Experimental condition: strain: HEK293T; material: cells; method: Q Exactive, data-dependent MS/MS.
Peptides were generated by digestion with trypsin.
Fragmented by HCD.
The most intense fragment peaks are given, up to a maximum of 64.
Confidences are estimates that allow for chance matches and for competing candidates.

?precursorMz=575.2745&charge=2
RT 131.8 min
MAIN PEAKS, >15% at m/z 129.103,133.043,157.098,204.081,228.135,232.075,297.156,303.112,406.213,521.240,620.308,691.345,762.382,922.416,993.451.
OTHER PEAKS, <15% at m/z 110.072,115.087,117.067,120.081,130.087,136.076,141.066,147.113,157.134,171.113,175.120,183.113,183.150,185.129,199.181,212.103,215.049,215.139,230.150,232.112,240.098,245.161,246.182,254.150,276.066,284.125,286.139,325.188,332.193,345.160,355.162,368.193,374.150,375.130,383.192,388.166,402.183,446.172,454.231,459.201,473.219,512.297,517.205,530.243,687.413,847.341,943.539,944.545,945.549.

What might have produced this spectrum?
  [Carbamyl]-IAC[Carbamidomethyl]AAVDC[Carbamidomethyl]VK - 99%

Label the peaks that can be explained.
129.103: a1+; 130.087: y1-NH3+; 133.043: imm. C(cam); 147.113: y1+; 157.098: b1+; 171.113: internal AV; 204.081: internal AC[Carbamidomethyl]-CO; 228.135: b2+; 232.075: internal AC[Carbamidomethyl]; 246.182: y2+; 276.066: internal DC[Carbamidomethyl]; 286.139: internal AVD; 303.112: internal AC[Carbamidomethyl]A; 374.150: internal AC[Carbamidomethyl]AA; 388.166: b3+; 402.183: internal C[Carbamidomethyl]AAV; 406.213: y3+; 446.172: internal AVDC[Carbamidomethyl]; 459.201: b4+; 521.240: y4+; 530.243: b5+; 620.308: y5+; 691.345: y6+; 762.382: y7+; 922.416: y8+; 993.451: y9+

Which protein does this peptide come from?
Protein disulfide-isomerase A5 (PDIA5, Q14554), residues 449 to 458.

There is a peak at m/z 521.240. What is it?
m/z 521.240 is due to y4+, that is, the last 4 residues (DCVK), charge 1+.